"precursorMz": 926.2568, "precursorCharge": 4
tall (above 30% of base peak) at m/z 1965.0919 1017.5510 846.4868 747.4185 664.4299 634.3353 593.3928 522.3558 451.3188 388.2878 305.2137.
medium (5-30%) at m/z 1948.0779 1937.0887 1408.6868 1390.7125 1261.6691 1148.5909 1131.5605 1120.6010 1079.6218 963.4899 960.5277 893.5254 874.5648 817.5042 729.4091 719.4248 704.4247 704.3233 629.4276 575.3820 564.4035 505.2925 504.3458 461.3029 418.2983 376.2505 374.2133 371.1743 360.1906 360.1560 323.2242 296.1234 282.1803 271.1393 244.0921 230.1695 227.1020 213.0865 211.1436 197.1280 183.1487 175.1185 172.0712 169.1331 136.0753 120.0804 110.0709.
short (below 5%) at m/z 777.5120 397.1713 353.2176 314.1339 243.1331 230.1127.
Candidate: [+304.2071]-AEEIVNGMIEAAK[+304.2071]PVYTQDC[+57.0215]PLAAAK[+304.2071]
Reliability: 0.99
PTMs: a TMTpro tag on the N-terminus, a TMTpro tag on K13, carbamidomethylation on C20 and a TMTpro tag on K26
Calculated monoisotopic mass: 3700.9990 Da
Precursor mass error: -0.2 ppm
Observed mass: 3700.998 Da
What each peak is:
mz,ion
136.0753,immonium Y
169.1331,int(PV-CO)
172.0712,int(NG)
183.1487,int(PL-CO)
197.1280,int(PV)
211.1436,int(PL)
230.1127,int(TQ)
243.1331,int(EI)
244.0921,int(QD)
271.1393,int(VNG)
282.1803,int(PLA)
305.2137,cleaved tag
353.2176,int(PLAA)
360.1906,int(PVY)
371.1743,int(C[+57.0215]PL)
376.2505,b1
451.3188,y1
504.3458,y2-H2O
505.2925,b2
522.3558,y2
575.3820,y3-H2O
593.3928,y3
629.4276,int(K[+304.2071]PV)
634.3353,b3
664.4299,y4
704.3233,int(PVYTQD)
704.4247,int(EAAK[+304.2071])
719.4248,a4
729.4091,b4-H2O
747.4185,b4
777.5120,y5
846.4868,b5
874.5648,y6
960.5277,b6
1017.5510,b7
1120.6010,a8
1131.5605,b8-NH3
1148.5909,b8
1261.6691,b9
1390.7125,b10
1937.0887,a13
1948.0779,b13-NH3
1965.0919,b13

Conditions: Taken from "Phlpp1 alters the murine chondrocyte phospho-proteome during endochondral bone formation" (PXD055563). Derived from Mus musculus. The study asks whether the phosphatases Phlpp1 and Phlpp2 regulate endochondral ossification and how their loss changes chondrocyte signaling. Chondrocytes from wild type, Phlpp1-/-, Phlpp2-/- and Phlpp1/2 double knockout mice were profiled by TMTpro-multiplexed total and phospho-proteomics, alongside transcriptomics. The peptides come from proteins digested with trypsin. The mass spectrometer was Orbitrap Fusion Lumos.